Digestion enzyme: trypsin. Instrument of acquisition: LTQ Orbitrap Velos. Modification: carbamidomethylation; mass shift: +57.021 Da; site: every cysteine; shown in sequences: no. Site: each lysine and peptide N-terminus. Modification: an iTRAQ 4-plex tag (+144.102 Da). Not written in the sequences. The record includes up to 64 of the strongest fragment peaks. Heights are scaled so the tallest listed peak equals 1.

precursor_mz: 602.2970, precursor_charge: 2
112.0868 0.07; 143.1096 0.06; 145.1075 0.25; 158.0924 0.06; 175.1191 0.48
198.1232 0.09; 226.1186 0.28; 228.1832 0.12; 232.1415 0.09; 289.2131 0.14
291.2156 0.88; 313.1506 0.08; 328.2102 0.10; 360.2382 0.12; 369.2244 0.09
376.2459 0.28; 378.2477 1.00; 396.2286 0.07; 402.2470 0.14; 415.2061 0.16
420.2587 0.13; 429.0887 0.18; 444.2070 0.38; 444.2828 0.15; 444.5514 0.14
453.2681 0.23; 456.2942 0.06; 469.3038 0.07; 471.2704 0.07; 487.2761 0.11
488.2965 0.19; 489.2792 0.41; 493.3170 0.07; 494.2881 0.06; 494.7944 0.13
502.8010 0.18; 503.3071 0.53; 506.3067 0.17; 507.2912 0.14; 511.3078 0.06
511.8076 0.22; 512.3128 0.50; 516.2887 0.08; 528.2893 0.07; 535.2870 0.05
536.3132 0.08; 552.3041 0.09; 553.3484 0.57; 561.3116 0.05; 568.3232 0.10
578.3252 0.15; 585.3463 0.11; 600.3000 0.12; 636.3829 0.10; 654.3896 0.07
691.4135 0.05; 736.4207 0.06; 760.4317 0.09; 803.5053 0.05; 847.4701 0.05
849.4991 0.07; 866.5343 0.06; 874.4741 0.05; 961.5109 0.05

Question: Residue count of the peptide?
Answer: Residue count: 8.

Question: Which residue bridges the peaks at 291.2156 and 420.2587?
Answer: The match is glutamate (E): gap 129.0431, residue mass 129.0426.

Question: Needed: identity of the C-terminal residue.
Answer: That is lysine (K).

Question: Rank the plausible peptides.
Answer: SNS[Phospho]LASEK (near certain, 98%)

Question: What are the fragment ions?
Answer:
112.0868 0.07 none; 143.1096 0.06 none; 145.1075 0.25 none; 158.0924 0.06 none; 175.1191 0.48 none
198.1232 0.09 none; 226.1186 0.28 none; 228.1832 0.12 none; 232.1415 0.09 b1; 289.2131 0.14 none
291.2156 0.88 y1; 313.1506 0.08 none; 328.2102 0.10 none; 360.2382 0.12 none; 369.2244 0.09 none
376.2459 0.28 none; 378.2477 1.00 none; 396.2286 0.07 none; 402.2470 0.14 y2-H2O; 415.2061 0.16 b3-H3PO4
420.2587 0.13 y2; 429.0887 0.18 none; 444.2070 0.38 none; 444.2828 0.15 none; 444.5514 0.14 none
453.2681 0.23 none; 456.2942 0.06 none; 469.3038 0.07 none; 471.2704 0.07 none; 487.2761 0.11 none
488.2965 0.19 none; 489.2792 0.41 y3-H2O; 493.3170 0.07 none; 494.2881 0.06 none; 494.7944 0.13 none
502.8010 0.18 none; 503.3071 0.53 none; 506.3067 0.17 none; 507.2912 0.14 y3; 511.3078 0.06 none
511.8076 0.22 none; 512.3128 0.50 none; 516.2887 0.08 none; 528.2893 0.07 b4-H3PO4; 535.2870 0.05 none
536.3132 0.08 none; 552.3041 0.09 none; 553.3484 0.57 none; 561.3116 0.05 none; 568.3232 0.10 none
578.3252 0.15 y4; 585.3463 0.11 none; 600.3000 0.12 none; 636.3829 0.10 none; 654.3896 0.07 none
691.4135 0.05 y5; 736.4207 0.06 none; 760.4317 0.09 y6-H3PO4; 803.5053 0.05 none; 847.4701 0.05 none
849.4991 0.07 none; 866.5343 0.06 none; 874.4741 0.05 y7-H3PO4; 961.5109 0.05 none